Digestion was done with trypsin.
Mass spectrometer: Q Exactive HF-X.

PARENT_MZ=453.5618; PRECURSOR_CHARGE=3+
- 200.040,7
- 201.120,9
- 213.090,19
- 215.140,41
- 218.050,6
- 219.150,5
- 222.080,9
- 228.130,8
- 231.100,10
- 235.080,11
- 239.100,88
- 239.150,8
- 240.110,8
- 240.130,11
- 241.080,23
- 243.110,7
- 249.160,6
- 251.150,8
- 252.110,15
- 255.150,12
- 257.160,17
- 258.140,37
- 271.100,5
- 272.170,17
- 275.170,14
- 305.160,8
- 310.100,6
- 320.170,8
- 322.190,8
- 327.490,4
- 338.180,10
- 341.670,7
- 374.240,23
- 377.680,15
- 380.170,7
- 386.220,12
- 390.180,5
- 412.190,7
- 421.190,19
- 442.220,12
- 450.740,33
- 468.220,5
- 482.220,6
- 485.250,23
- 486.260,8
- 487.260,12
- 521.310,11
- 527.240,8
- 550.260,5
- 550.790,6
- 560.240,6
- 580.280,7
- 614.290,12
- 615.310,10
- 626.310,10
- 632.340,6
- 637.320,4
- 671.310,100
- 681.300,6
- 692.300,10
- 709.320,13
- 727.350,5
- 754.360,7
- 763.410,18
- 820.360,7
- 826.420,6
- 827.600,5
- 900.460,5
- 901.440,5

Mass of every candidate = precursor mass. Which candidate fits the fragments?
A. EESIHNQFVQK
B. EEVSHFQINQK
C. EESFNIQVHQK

A

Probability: 99%
Labelled peaks: a2 (231.100), b2-H2O (241.080), y2-H2O (257.160), y2-NH3 (258.140), y2 (275.170), SIH-H2O internal (320.170), SIH internal (338.180), y3 (374.240), HNQ internal (380.170), y7-NH3²⁺ (442.220), y7²⁺ (450.740), y4 (521.310), y9²⁺ (550.790), y10²⁺ (615.310), y5-NH3 (632.340), b6-H2O (692.300), y6 (763.410), b7-H2O (820.360), y7 (900.460)